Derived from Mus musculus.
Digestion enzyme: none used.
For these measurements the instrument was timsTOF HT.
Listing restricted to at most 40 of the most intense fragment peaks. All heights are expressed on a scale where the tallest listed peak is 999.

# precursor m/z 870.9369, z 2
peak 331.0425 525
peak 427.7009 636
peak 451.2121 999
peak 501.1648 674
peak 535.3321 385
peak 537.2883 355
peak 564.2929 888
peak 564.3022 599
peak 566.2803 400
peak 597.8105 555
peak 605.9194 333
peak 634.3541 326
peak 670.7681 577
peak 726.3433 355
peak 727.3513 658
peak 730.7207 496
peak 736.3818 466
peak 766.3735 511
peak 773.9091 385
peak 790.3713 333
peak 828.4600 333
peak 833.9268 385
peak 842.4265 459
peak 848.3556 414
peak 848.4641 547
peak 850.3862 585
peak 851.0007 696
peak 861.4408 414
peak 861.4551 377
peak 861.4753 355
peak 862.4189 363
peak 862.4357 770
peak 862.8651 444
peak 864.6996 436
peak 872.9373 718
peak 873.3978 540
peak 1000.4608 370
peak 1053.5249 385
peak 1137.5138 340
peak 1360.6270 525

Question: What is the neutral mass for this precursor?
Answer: 1739.859 Da; that is (m/z − 1.00728) times 2.

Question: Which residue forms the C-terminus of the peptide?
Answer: Glycine (G)

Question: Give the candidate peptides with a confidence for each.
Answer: {"GHQQLYWSHPRKFG": "99%"}

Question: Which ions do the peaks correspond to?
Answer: b4 451.2121 | b5 564.2929 | b6 727.3513 | y12^2 773.9091 | y7 828.4600 | y13-NH3^2 833.9268 | y13^2 842.4265 | precursor-NH3^2 862.4189 | b8 1000.4608 | b9 1137.5138

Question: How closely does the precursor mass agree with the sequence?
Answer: Referenced to the computed m/z of 870.9395, the error is -3.0 ppm.

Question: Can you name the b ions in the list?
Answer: b4, b5, b6, b8 and b9.

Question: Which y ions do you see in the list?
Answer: y7, y12 and y13.

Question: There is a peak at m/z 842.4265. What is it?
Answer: That peak, m/z 842.4265, is y13^2: the last 13 residues (HQQLYWSHPRKFG), charge 2+.